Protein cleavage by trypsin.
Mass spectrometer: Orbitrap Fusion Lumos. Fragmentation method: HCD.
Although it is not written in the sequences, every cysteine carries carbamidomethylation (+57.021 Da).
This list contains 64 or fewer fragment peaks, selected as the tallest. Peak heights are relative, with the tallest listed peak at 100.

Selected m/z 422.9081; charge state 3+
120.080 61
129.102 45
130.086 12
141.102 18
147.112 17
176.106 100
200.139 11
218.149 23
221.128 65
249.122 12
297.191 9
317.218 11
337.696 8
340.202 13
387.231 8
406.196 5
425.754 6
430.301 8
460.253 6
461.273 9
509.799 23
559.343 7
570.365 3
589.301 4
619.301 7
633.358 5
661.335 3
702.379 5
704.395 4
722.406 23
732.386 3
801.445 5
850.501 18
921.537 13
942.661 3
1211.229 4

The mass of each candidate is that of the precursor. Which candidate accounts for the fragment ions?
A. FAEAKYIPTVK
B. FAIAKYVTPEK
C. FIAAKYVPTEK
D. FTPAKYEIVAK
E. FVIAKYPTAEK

D, sequence FTPAKYEIVAK.

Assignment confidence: 99%
Peak identities:
147.112	y1+
218.149	y2+
317.218	y3+
430.301	y4+
559.343	y5+
722.406	y6+
850.501	y7+
425.754	y7++
921.537	y8+
461.273	y8++
509.799	y9++
340.202	y9+++
249.122	b2+
129.102	y1-H2O+
130.086	y1-NH3+
200.139	y2-H2O+
704.395	y6-H2O+
221.128	a2+
297.191	PAK internal
406.196	YEI internal
460.253	PAKY internal
702.379	PAKYEI internal
120.080	immonium F